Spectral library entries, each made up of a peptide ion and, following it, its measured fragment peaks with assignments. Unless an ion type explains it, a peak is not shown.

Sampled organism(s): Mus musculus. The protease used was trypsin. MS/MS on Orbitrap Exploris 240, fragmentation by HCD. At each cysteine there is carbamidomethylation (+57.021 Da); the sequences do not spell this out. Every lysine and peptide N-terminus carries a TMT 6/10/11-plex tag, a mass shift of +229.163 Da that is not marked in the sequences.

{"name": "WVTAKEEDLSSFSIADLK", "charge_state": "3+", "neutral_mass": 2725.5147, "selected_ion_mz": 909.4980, "m_z": [230.166, 376.270, 388.248, 416.244, 489.353, 515.310, 522.827, 587.345, 604.377, 616.356, 651.867, 675.414, 687.393, 709.377, 765.919, 788.491, 809.434, 809.939, 843.948, 852.951, 875.527, 960.991, 1022.592, 1109.628, 1196.650, 1309.739, 1417.757], "height": [999, 490, 174, 305, 917, 262, 131, 136, 317, 123, 133, 514, 78, 906, 100, 131, 140, 164, 67, 225, 213, 170, 102, 116, 169, 165, 96], "annotation": ["intact tag", "y1", "a1", "b1", "y2", "b2", "b5^2+", "b6^2+", "y3", "b3", "b7^2+", "y4", "b4", "b8^2+", "b9^2+", "y5", "b10^2+", "b10^2+ isotope", "b11-18^2+", "b11^2+", "y6", "b13-18^2+", "y7", "y8", "y9", "y10", "b8"]}
Match probability: 0.99